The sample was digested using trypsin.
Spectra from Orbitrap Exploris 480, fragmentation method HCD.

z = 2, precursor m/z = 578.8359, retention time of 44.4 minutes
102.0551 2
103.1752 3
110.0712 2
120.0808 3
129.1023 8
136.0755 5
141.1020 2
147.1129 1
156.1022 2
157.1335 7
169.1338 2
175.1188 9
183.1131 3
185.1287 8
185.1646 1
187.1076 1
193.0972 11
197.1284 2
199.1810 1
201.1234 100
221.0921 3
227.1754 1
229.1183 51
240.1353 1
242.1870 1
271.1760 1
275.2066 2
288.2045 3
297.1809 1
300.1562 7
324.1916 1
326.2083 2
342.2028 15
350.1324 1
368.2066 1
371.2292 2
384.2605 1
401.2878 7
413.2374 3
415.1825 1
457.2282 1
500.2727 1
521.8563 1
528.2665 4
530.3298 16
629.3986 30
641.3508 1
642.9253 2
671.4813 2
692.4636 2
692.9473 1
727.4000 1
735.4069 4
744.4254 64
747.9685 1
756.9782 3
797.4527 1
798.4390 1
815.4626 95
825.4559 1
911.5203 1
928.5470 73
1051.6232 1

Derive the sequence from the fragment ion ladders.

The 2+ precursor at m/z 578.8359 corresponds to a neutral mass of 1155.657 Da.

y series from the C-terminal end, starting value H2O + H+ (19.018):
y1 175.1188: +156.1010 = R
y2 288.2045: +113.0857 = L/I
y3 401.2878: +113.0833 = L/I
y4 530.3298: +129.0420 = E
y5 629.3986: +99.0688 = V
y6 744.4254: +115.0268 = D
y7 815.4626: +71.0372 = A
y8 928.5470: +113.0844 = L/I
What is left from the last y ion to MH+: 228.12 = maybe D + L/I, or E + V; order not shown

With a proton (1.007) as the starting point, the b ladder from the N-terminus reads:
b2 229.1183: +228.1110 = maybe D + L/I, or E + V, or M + P; order not shown
b3 342.2028: +113.0845 = L/I
b4 413.2374: +71.0346 = A
b5 528.2665: +115.0291 = D

So far the sequence reads [gap 228.1110]LADVELLR, with masses in place of the unread parts. Read L as L or I.

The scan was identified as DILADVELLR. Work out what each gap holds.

- DI: calculated 228.111, observed 228.1110
Peptide mass: 1155.650 Da (calculated).

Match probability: 99%
Fragment annotation:
- imm(E), 102.06
- int. LA-CO, 157.13
- y1, 175.12
- int. LA, 185.13
- int. IL-CO, 199.18
- a2, 201.12
- int. IL, 227.18
- b2, 229.12
- y2-NH3, 271.18
- y2, 288.20
- int. LAD, 300.16
- b3-H2O, 324.19
- b3, 342.20
- y3-NH3, 384.26
- y3, 401.29
- b4, 413.24
- int. ADVE, 415.18
- int. DVEL, 457.23
- a5, 500.27
- b5, 528.27
- y4, 530.33
- y5, 629.40
- y6-NH3, 727.40
- y6, 744.43
- y7-H2O, 797.45
- y7-NH3, 798.44
- y7, 815.46
- y8-NH3, 911.52
- y8, 928.55